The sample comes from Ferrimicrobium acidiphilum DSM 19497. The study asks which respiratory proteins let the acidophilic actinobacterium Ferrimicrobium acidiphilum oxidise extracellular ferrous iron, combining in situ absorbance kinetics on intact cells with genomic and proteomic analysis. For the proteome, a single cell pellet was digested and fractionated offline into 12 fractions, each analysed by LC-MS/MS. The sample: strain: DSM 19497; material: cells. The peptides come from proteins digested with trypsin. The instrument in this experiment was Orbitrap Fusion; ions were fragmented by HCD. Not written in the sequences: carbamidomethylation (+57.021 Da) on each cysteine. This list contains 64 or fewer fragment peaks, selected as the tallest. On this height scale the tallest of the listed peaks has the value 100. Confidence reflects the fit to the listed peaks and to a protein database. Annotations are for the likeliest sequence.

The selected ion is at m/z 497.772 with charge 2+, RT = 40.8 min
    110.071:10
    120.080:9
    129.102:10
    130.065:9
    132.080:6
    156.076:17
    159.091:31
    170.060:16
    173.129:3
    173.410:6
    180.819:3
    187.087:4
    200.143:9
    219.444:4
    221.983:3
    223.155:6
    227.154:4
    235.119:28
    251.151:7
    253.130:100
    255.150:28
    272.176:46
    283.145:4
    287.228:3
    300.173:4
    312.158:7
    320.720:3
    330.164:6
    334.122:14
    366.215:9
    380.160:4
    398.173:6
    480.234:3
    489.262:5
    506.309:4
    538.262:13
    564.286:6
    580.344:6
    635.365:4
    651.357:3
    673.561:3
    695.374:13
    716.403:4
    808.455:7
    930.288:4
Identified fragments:
ion	m/z
imm(H)	110.071
y1	156.076
imm(W)	159.091
y2-18	235.119
y2	253.130
a2	272.176
b2	300.173
int(LDT-18)	312.158
int(LDT)	330.164
y3	366.215
parent-17^2	489.262
y5	580.344
y6	695.374
y7	808.455
Proposed peptides: {"WLDTLLPH": "99%"}
Modifications: none
Elemental formula: C48H71N11O12
Monoisotopic mass: 993.5284 Da
Bonds covered: 6 of 7
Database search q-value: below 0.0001
From protein: Membrane protein YdfJ (ydfJ, A0A0D8FVR7)
Residues: 701-708
Observed mass: 993.529 Da
Cleavage: one end was not made by the enzyme
Order not shown by the fragments: T4-L5